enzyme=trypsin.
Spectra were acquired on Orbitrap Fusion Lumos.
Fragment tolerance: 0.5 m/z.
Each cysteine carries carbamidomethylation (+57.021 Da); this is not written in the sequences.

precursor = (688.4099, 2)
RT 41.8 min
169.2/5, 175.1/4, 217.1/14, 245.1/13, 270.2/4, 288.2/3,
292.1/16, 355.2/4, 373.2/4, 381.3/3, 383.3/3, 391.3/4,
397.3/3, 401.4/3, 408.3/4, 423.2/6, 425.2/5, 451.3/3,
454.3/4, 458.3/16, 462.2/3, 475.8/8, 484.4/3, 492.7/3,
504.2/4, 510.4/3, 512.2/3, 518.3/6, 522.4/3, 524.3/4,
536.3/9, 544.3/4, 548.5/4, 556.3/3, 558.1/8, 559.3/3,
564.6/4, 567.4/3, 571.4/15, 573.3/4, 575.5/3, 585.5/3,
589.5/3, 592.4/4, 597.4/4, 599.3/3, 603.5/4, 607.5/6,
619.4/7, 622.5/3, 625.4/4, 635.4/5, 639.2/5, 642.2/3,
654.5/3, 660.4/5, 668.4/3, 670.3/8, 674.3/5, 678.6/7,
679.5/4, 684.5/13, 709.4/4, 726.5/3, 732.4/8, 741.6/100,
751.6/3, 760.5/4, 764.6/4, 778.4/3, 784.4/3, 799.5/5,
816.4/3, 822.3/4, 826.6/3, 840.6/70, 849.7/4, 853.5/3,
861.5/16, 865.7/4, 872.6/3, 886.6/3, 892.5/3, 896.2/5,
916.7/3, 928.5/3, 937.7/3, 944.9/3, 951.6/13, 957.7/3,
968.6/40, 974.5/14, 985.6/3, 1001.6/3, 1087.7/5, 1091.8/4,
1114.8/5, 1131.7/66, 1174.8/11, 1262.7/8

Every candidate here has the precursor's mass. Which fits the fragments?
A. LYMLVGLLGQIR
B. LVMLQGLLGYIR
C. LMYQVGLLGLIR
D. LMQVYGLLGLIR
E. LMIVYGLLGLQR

Answer: C

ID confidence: 99%
Marked peaks:
y1 +R 175.1
y2 +I 288.2
y3 +L 401.4
y4 +G 458.3
y5 +L 571.4
y6 +L 684.5
y7 +G 741.6
y8 +V 840.6
y9 +Q 968.6
y10 +Y 1131.7
y11 +M 1262.7
b2 +LM 245.1
b3 +Y 408.3
b4 +Q 536.3
b5 +V 635.4
y2-H2O 270.2
y3-H2O 383.3
y9-NH3 951.6
b4-H2O 518.3
b6-H2O 674.3
a2 217.1